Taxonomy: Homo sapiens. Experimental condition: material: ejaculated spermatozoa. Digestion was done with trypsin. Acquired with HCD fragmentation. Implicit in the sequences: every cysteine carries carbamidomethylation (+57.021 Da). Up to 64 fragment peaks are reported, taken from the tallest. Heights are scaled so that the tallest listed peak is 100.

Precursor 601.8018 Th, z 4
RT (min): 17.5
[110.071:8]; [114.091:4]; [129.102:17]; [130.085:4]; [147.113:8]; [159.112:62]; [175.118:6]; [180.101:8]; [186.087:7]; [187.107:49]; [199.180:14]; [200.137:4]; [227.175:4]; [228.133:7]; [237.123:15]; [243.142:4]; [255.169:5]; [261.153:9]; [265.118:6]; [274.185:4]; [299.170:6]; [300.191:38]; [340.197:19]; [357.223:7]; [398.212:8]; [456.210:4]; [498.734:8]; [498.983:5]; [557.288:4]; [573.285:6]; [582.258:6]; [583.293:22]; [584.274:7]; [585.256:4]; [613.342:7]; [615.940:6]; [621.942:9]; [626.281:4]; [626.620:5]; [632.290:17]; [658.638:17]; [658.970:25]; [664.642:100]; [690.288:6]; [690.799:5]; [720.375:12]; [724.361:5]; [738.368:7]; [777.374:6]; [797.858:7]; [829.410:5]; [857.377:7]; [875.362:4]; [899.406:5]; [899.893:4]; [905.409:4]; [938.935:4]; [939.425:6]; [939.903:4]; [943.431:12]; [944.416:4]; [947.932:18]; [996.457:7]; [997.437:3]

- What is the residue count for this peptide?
  Length: 21 residues.

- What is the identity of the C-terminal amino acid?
  Lysine, K.

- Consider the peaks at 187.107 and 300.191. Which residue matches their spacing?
  Here the gap is 113.084, a match for leucine or isoleucine (L/I) with its residue mass of 113.084.

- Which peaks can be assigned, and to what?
  * 147.11 = y1 +K
* 261.15 = y2 +N
* 398.21 = y3 +H
* 613.34 = y5 +SK
* 829.41 = y7 +TD
* 899.41 = y15++
* 947.93 = y16++ +P
* 632.29 = y16+++
* 996.46 = y17++ +P
* 664.64 = y17+++
* 187.11 = b2 +SV
* 300.19 = b3 +L
* 129.10 = y1-H2O
* 130.09 = y1-NH3
* 243.14 = y2-H2O
* 938.94 = y16-H2O++
* 939.43 = y16-NH3++
* 159.11 = a2
* 199.18 = internal LI-CO
* 227.18 = internal LI
* 110.07 = imm. H

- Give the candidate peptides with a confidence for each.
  {"SVLIPPTETNRDHDTDSKHNK": 0.99}

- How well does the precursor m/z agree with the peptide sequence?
  By calculation the m/z is 601.8017, which means an error of +0.1 ppm.

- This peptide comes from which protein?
  Serine/threonine-protein phosphatase with EF-hands 1 (PPEF1, O14829), residues 307 to 327.